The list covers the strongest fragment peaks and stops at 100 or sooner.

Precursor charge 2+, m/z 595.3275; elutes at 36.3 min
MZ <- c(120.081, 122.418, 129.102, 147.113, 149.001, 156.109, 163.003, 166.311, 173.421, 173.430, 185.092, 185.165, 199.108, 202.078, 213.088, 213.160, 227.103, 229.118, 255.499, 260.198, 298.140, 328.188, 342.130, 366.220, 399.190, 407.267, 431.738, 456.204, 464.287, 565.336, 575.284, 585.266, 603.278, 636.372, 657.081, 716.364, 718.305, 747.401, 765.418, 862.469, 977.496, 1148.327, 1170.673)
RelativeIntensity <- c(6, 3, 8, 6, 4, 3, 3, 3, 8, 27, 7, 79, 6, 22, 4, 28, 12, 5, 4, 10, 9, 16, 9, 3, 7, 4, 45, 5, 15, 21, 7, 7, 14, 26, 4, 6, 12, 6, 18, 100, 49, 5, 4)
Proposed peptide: VLDPEATGFIK
Chance of being right: 0.99
Formula: C55H88N12O17
Calculated mass: 1188.6390 Da
Mass error: +1.2 ppm
Backbone bonds with an ion: 9 of 10
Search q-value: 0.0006
Neutral mass: 1188.640 Da
Stretches of unproven order: V1-L2
Ion assignments: 120.08 -> immonium F | 129.10 -> y_1-H2O | 147.11 -> y_1 | 185.09 -> int. DP-CO | 185.17 -> a_2 | 199.11 -> int. PE-CO | 213.09 -> int. DP | 213.16 -> b_2 | 227.10 -> int. PE | 229.12 -> int. LD | 260.20 -> y_2 | 298.14 -> int. PEA | 328.19 -> b_3 | 342.13 -> int. DPE | 399.19 -> int. PEAT | 407.27 -> y_3 | 431.74 -> y_8++ | 464.29 -> y_4 | 565.34 -> y_5 | 603.28 -> int. PEATGF | 636.37 -> y_6 | 747.40 -> y_7-H2O | 765.42 -> y_7 | 862.47 -> y_8 | 977.50 -> y_9

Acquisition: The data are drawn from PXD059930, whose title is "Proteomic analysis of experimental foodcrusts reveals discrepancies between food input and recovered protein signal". Digested with trypsin. MS/MS on Orbitrap Fusion, fragmentation by HCD.